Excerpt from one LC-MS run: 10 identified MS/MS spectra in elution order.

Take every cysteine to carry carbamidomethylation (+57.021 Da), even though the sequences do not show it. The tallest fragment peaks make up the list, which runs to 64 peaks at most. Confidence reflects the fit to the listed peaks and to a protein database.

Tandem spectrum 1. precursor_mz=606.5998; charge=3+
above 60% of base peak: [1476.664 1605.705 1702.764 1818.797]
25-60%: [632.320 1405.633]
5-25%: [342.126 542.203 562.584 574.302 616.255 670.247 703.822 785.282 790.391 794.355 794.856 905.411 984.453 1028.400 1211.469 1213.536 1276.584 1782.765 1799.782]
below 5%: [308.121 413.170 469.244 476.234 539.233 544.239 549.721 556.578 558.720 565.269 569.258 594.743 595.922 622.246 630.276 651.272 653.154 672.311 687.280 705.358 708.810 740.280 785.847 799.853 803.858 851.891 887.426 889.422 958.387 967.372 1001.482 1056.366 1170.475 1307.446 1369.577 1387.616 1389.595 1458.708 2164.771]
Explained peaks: 342.126 b3 | 413.170 b4 | 476.234 y4 | 542.203 b5 | 565.269 y11-H2O^2 | 622.246 b12^2 | 630.276 y12-NH3^2 | 632.320 y6 | 785.282 b7 | 790.391 y8 | 794.355 y15-H2O^2 | 794.856 y15-NH3^2 | 851.891 y16^2 | 905.411 y9 | 1028.400 b9 | 1276.584 y12 | 1387.616 y13-H2O | 1405.633 y13 | 1476.664 y14 | 1605.705 y15 | 1702.764 y16
Suggested sequence: DPEAEENKDSAGVEEAK (confidence 0.99)
Cleavages seen: 11 of 16

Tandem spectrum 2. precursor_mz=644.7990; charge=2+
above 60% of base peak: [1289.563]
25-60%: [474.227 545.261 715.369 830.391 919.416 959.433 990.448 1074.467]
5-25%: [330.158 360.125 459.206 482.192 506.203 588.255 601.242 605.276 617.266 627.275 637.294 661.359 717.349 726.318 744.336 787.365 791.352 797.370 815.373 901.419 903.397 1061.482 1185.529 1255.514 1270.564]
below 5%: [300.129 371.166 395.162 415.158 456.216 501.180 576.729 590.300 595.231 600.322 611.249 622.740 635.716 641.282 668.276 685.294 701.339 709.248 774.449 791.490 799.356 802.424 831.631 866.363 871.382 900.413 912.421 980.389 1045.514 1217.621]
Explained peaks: 330.158 b3 | 456.216 y4-H2O | 459.206 b4 | 474.227 y4 | 545.261 y5 | 715.369 y7 | 726.318 b7-H2O | 744.336 b7 | 797.370 b8-H2O | 815.373 b8 | 830.391 y8 | 912.421 b9 | 959.433 y9 | 1074.467 y10
Suggested sequence: TLDEDAVAPSDR (confidence 0.99)
Cleavages seen: 7 of 11

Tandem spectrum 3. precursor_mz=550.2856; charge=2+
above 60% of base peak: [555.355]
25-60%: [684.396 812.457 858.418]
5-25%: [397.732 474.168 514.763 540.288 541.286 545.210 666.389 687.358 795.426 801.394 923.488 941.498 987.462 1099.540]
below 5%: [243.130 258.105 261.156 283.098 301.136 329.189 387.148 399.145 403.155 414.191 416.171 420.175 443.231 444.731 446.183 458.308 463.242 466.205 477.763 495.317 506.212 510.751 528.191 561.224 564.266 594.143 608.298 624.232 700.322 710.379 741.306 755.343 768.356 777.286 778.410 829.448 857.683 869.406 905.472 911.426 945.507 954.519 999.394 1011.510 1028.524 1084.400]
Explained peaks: 258.105 int(EQ) | 387.148 int(EQE) | 397.732 y7-H2O^2 | 399.145 b4-NH3 | 416.171 b4 | 458.308 y4 | 514.763 y9^2 | 528.191 b5-NH3 | 541.286 parent-H2O^2 | 545.210 b5 | 555.355 y5 | 666.389 y6-H2O | 684.396 y6 | 755.343 b7 | 795.426 y7-NH3 | 812.457 y7 | 923.488 y8-H2O | 941.498 y8 | 1011.510 y9-NH3 | 1028.524 y9
Suggested sequence: ASEQEPLLGR (confidence 0.99)
Cleavages seen: 7 of 9
Likely also present: IEGNFPNPGR/2 at m/z 550.78, with 243.130 b2 | 329.189 y3 | 414.191 b4 | 443.231 y4 | 801.394 y7 | 869.406 b8

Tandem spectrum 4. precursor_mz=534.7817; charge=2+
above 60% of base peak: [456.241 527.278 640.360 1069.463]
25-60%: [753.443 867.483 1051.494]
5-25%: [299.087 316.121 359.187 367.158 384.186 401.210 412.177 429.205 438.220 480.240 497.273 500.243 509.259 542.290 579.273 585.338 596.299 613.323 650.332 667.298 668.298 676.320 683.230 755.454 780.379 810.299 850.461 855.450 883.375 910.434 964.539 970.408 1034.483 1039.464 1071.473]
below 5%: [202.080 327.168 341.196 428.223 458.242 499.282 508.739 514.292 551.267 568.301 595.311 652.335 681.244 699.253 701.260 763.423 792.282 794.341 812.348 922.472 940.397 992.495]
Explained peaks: 202.080 b2 | 316.121 b3 | 359.187 y3 | 401.210 a4 | 412.177 b4-NH3 | 429.205 b4 | 456.241 y4 | 514.292 a5 | 527.278 y5 | 542.290 b5 | 595.311 b6-H2O | 596.299 b6-NH3 | 613.323 b6 | 640.360 y6 | 753.443 y7 | 850.461 y8-NH3 | 867.483 y8
Suggested sequence: SNNLLAPPDK (confidence 0.99)
Cleavages seen: 6 of 9

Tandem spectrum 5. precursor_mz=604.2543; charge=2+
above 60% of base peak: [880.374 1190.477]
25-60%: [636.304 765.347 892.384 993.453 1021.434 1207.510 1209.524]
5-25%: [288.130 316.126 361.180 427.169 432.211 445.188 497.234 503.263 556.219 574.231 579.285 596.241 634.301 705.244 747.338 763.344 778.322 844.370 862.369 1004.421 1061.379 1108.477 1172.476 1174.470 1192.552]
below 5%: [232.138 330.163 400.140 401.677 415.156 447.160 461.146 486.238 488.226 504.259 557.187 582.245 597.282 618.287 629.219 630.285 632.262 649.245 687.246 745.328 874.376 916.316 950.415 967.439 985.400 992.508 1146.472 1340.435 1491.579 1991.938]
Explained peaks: 288.130 a2 | 316.126 b2 | 486.238 y4-NH3 | 503.263 y4 | 634.301 y5 | 687.246 b5-H2O | 705.244 b5 | 745.328 y6-H2O | 763.344 y6 | 874.376 y7-H2O | 892.384 y7 | 1021.434 y8 | 1061.379 b8 | 1207.510 parent
Suggested sequence: WEEEMPMQK (confidence 0.99)
Cleavages seen: 6 of 8

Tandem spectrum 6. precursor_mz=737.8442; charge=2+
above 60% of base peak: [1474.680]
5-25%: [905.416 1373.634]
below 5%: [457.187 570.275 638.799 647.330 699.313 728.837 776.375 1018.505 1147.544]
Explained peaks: 457.187 b4 | 570.275 b5 | 638.799 y10^2 | 647.330 y5 | 699.313 b6 | 728.837 parent-H2O^2 | 776.375 y6 | 905.416 y7 | 1018.505 y8 | 1147.544 y9 | 1373.634 y11 | 1474.680 parent
Suggested sequence: TPEELEEEEITR (confidence 0.99)
Cleavages seen: 7 of 11

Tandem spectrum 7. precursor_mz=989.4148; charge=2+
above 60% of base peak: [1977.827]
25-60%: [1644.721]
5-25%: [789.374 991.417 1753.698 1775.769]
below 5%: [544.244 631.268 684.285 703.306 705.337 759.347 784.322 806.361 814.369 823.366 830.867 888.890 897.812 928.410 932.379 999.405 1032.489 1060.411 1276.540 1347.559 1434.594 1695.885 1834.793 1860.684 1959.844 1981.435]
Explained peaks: 544.244 b5 | 631.268 b6 | 684.285 b7-H2O | 789.374 y6 | 814.369 y14-NH3^2 | 1060.411 b10 | 1276.540 y10 | 1347.559 y11 | 1434.594 y12 | 1644.721 y14 | 1775.769 y15 | 1977.827 parent
Suggested sequence: SDMPLSADENEPEEWTK (confidence 0.90)
Cleavages seen: 7 of 16

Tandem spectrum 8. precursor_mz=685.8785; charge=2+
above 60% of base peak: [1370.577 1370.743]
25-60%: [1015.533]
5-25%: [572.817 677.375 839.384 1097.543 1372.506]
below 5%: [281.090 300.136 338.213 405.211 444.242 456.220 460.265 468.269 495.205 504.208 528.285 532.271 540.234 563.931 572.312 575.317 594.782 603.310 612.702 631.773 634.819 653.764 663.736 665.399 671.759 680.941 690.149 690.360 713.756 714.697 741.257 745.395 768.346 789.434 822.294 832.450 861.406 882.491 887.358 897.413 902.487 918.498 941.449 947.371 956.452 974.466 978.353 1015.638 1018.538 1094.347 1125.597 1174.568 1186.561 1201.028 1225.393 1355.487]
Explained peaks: 338.213 b3-H2O | 572.312 y9^2 | 677.375 parent-NH3^2 | 789.434 y6 | 918.498 y7 | 1015.533 y8
Suggested sequence: LNKPEIALMWR (confidence 0.90)
Cleavages seen: 4 of 10

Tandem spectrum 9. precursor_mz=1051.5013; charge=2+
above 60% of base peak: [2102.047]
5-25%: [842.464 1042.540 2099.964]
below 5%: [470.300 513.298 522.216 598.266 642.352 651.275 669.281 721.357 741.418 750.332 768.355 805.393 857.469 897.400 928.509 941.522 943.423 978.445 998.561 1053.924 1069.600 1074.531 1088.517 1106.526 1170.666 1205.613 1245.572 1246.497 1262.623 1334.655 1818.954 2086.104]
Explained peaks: 522.216 b5 | 651.275 b6-H2O | 669.281 b6 | 768.355 b7 | 857.469 y9 | 897.400 b8 | 928.509 y10 | 1042.540 y11 | 1205.613 y12 | 1334.655 y13
Suggested sequence: TEGYAFVEYNAPSEAIAAAK (confidence 0.90)
Cleavages seen: 7 of 19

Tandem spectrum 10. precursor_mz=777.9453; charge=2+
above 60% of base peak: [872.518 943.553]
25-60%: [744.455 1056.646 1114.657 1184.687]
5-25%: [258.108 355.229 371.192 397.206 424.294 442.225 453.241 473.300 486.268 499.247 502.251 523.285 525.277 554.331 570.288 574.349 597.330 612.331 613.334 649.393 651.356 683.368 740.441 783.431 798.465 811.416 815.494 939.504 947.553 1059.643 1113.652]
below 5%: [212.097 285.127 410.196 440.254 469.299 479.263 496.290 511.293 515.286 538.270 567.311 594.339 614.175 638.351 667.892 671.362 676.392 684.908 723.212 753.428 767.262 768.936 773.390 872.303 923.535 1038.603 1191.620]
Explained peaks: 258.108 b3 | 355.229 int(LAGL) | 371.192 b4 | 442.225 b5 | 473.300 y5 | 499.247 b6 | 574.349 y6 | 612.331 b7 | 649.393 y15^2 | 676.392 y16-NH3^2 | 683.368 b8 | 684.908 y16^2 | 744.455 y8 | 768.936 parent-H2O^2 | 783.431 a10 | 798.465 y9-NH3 | 811.416 b10 | 815.494 y9 | 872.518 y10 | 943.553 y11 | 1038.603 y12-H2O | 1056.646 y12 | 1113.652 y13 | 1184.687 y14
Suggested sequence: DAALAGLAGAGLTAAALK (confidence 0.99)
Cleavages seen: 11 of 17

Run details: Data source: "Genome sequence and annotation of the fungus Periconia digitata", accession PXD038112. The origin of the sample is Periconia digitata. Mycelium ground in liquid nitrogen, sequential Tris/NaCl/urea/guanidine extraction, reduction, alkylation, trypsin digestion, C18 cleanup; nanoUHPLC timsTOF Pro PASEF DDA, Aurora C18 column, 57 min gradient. Sample details: strain: Y3 (CNCM I-4278); material: mycelium. Proteolysis: trypsin. Analysis was carried out on timsTOF Pro.